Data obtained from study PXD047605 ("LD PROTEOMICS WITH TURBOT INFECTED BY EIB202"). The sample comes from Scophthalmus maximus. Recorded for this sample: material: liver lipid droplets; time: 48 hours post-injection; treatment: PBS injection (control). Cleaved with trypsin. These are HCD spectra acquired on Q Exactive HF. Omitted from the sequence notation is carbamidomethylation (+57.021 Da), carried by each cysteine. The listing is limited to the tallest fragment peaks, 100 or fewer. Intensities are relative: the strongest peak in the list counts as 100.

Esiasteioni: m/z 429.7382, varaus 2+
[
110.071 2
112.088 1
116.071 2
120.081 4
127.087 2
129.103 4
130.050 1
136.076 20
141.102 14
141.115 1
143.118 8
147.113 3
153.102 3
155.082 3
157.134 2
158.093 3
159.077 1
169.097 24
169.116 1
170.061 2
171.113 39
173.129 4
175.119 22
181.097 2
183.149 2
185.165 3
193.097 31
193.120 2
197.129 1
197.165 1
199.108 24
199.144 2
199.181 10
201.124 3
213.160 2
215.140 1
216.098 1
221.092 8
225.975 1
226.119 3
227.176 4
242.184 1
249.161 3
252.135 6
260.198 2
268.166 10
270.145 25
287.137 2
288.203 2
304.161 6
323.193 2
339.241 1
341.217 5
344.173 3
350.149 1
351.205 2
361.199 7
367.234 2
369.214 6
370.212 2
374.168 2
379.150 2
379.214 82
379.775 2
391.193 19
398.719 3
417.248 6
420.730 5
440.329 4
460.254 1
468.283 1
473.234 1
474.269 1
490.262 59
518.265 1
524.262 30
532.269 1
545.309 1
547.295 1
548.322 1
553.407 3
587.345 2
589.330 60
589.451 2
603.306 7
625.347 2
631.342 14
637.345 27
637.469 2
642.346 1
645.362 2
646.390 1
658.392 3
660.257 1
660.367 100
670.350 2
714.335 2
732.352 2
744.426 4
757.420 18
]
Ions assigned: 175.12 (y1+); 304.16 (y2+); 391.19 (y3+); 490.26 (y4+); 589.33 (y5+); 660.37 (y6+); 757.42 (y7+); 379.21 (y7++); 199.11 (b2+); 270.15 (b3+); 369.21 (b4+); 468.28 (b5+); 158.09 (y1-NH3+); 287.14 (y2-NH3+); 374.17 (y3-NH3+); 473.23 (y4-NH3+); 370.21 (y7-H2O++); 181.10 (b2-H2O+); 252.14 (b3-H2O+); 351.21 (b4-H2O+); 171.11 (a2+); 341.22 (a4+); 420.73 (p-H2O++); 141.10 (internal PA-CO); 169.10 (internal PA); 199.14 (internal VV); 268.17 (internal PAV); 367.23 (internal PAVV); 112.09 (imm(R-NH3))
Leading candidate: TPAVVSER, probability 99%
Formula: C36H63N11O13
Mass error: +1.4 ppm
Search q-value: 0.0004